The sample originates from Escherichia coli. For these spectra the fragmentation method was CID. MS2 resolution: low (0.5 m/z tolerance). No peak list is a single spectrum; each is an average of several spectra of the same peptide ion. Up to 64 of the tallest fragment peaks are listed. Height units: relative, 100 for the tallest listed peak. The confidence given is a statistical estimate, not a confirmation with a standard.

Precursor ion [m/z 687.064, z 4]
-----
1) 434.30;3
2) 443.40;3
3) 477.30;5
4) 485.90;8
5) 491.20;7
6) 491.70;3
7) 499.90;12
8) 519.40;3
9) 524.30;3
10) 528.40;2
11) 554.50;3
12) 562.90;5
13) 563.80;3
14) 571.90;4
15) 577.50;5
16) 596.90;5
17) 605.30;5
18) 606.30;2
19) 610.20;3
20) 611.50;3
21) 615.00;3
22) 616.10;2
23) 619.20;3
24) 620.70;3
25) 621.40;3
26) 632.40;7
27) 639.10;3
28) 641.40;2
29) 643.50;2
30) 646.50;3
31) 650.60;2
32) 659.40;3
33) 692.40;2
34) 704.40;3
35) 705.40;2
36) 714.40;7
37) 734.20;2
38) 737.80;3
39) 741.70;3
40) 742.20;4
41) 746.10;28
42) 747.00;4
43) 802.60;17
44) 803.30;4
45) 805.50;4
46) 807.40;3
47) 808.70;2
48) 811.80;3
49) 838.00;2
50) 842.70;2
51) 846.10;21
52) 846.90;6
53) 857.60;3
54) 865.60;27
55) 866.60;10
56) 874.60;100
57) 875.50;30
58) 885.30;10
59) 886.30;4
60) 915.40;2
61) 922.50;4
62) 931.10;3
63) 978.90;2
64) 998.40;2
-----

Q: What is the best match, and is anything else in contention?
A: TGHDISC(cam)NLGSLNIAHTM(ox)DSPDFAR
Est. probability: 0.99

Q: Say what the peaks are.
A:
605.30: y5
692.40: y6
807.40: y7
746.10: y13^2+
802.60: y14^2+
874.60: y16^2+
524.30: b5
885.30: b8
998.40: b9
499.90: b9^2+
865.60: y16-H2O^2+
846.10: y15^2+ or b16^2+
606.30: y5 M+1
886.30: b8 M+1

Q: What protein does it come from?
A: Ribonucleoside-diphosphate reductase 2 subunit alpha (nrdE, P39452), residues 409 to 433.

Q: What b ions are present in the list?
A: b5, b8 and b9.